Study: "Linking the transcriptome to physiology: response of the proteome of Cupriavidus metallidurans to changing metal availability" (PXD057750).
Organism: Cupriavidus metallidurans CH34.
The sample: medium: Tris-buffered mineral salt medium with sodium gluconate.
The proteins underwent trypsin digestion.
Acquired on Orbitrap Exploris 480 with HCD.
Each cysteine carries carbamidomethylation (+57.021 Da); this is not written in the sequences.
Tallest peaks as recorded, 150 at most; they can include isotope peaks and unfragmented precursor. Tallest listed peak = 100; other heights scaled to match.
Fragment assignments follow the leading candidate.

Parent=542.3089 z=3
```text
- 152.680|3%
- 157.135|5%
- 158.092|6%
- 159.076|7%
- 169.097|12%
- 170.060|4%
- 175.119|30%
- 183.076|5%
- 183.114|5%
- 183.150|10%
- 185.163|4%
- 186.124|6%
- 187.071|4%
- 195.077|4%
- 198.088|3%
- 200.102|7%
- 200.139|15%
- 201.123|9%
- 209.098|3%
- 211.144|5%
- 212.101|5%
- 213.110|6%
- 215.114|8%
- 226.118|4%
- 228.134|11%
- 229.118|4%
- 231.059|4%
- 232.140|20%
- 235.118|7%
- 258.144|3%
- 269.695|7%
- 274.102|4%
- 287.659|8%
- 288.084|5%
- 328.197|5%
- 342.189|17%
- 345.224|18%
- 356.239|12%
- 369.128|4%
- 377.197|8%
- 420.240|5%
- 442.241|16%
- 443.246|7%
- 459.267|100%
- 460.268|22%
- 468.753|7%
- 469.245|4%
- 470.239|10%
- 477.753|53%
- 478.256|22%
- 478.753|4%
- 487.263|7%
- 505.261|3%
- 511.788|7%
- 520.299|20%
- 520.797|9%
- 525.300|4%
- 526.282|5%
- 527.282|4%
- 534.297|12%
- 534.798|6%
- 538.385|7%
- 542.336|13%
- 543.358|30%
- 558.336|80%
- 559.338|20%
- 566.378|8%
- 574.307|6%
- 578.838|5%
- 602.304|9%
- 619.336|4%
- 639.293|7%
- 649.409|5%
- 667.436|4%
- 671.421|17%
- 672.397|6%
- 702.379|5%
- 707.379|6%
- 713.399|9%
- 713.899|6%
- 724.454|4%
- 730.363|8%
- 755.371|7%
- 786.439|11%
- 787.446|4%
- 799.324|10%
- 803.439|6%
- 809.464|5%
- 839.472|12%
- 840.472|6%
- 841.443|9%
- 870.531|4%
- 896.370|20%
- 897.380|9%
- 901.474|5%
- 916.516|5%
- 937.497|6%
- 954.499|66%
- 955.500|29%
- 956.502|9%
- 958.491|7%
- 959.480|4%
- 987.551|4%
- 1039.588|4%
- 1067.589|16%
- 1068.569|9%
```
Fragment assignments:
y1-NH3 158.092
internal-TG 159.076
y1 175.119
b2-NH3 183.114
internal-PL-CO 183.150
b2 200.139
internal-DL-CO 201.123
internal-PL 211.144
y2-NH3 215.114
internal-NI 228.134
internal-DL 229.118
internal-DD 231.059
y2 232.140
internal-TGD 274.102
internal-GDD 288.084
y3-NH3 328.197
y3 345.224
b3 356.239
b8++ 420.240
y4-NH3 442.241
y4-NH3 iso1 443.246
y4 459.267
y4 iso1 460.268
b9-H2O++ 468.753
b9-NH3++ 469.245
b9++ 477.753
b9++ iso1 478.256
b9++ iso2 478.753
b10++ 534.297
b10++ iso1 534.798
a5 538.385
y5 558.336
y5 iso1 559.338
b5 566.378
b6-H2O 649.409
y6 671.421
y13++ 713.399
y13++ iso1 713.899
b7 724.454
y7 786.439
y7 iso1 787.446
b8 839.472
b8 iso1 840.472
y8 901.474
b9 954.499
b9 iso1 955.500
b9 iso2 956.502
y9 958.491
a10 1039.588
b10 1067.589
Possible sequences: {"AKRPLTGDDLVNIGR": "firm"}
PTMs: none | Matched intensity: 66% | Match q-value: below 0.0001 | Protein: Peptidase M20 dimerisation domain-containing protein (Rmet_4890, Q1LDM4) | Position in protein: 75-89 | Organism: Cupriavidus metallidurans | Observed mass: 1623.905 Da
Apparently also in the isolation window: GRQPYQPCFDAMR, charge 3, m/z 542.58; its peaks: b3 342.189, y3 377.197, b5 602.304, y5 639.293, b6 730.363, y6 799.324, y7 896.370